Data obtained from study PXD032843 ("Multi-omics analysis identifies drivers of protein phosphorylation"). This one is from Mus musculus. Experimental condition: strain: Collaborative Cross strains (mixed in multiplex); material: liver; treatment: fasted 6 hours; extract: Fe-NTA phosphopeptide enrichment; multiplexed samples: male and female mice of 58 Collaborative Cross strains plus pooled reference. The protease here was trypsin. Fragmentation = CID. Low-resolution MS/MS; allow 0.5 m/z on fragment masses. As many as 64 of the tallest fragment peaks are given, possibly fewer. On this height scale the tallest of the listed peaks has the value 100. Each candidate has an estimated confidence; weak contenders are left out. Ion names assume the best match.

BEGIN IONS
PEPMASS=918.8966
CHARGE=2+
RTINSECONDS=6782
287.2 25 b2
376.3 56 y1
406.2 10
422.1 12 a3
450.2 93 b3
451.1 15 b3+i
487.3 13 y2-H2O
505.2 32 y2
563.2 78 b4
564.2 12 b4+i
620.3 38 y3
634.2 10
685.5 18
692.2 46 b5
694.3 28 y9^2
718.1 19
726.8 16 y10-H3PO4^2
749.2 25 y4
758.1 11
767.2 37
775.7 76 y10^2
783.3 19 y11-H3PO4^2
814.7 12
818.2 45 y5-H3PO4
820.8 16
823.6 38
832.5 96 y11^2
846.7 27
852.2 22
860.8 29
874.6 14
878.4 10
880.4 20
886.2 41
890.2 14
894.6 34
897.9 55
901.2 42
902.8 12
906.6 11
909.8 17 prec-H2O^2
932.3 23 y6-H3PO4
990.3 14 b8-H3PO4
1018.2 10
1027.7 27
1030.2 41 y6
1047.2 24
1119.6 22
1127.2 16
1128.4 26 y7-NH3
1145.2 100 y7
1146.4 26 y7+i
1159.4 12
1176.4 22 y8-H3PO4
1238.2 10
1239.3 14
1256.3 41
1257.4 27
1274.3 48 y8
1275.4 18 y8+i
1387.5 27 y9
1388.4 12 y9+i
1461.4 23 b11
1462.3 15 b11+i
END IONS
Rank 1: [Acetyl]-MLYLEDNS[Phospho]EDEK[TMT6plex] (confident)
Elemental formula: C72[13C]4H119N15[15N]O32PS
Error: +2.6 ppm
Intensity explained: 62%
Protein: phosphatidate phosphatase (Lpin2, E9PWN0)
Residues: 1-12
Measured neutral mass: 1835.779 Da